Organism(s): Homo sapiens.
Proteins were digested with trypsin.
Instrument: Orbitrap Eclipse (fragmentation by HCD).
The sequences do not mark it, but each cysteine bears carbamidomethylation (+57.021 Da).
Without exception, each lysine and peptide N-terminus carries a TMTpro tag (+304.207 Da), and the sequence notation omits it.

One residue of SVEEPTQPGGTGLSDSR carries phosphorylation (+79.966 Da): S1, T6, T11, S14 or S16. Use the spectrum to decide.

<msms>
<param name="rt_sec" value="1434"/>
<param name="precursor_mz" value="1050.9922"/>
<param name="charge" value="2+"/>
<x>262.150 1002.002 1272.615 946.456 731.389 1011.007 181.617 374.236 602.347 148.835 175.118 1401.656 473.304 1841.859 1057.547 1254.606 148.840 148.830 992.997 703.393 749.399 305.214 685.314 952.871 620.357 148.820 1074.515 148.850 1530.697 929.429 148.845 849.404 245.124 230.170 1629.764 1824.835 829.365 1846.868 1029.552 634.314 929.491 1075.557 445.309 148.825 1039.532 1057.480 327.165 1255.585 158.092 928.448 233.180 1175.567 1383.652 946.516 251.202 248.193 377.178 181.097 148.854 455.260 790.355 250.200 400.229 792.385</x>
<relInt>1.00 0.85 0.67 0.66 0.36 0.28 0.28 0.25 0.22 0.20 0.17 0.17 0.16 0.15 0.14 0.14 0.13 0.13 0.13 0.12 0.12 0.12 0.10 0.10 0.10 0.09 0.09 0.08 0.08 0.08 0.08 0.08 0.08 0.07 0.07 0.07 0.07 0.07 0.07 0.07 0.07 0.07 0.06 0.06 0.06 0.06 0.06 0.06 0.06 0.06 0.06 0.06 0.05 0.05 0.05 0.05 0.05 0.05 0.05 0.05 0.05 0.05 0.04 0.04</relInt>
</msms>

Ion(s) y_13 at 1272.615, y_14 at 1401.656 and y_15 at 1530.697: match for S1, no match for T6. Ion(s) y_10 at 946.456, y_13 at 1272.615 and y_14 at 1401.656: match for S1, no match for T11. Supporting ion data: y_10 at 946.456, y_13 at 1272.615 and y_14 at 1401.656. Fit: S1, not S14. The position is S1, as in S[+79.9663]VEEPTQPGGTGLSDSR.

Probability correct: 99%
Annotation:
  262.150 y_2
  1002.002 precursor-H3PO4^2+
  1272.615 y_13
  946.456 y_10
  731.389 b_4-H3PO4
  602.347 b_3-H3PO4
  175.118 y_1
  1401.656 y_14
  473.304 b_2-H3PO4
  1057.547 b_7-H3PO4
  1254.606 y_13-H2O
  305.214 cleaved tag
  1074.515 y_11
  1530.697 y_15
  929.429 y_10-NH3
  849.404 y_9
  245.124 y_2-NH3
  1629.764 y_16
  829.365 b_4
  634.314 y_6
  929.491 b_6-H3PO4
  1057.480 y_11-NH3
  327.165 PTQ internal
  1255.585 y_13-NH3
  158.092 y_1-NH3
  928.448 y_10-H2O
  1175.567 y_12
  1383.652 y_14-H2O
  377.178 y_3
  792.385 y_8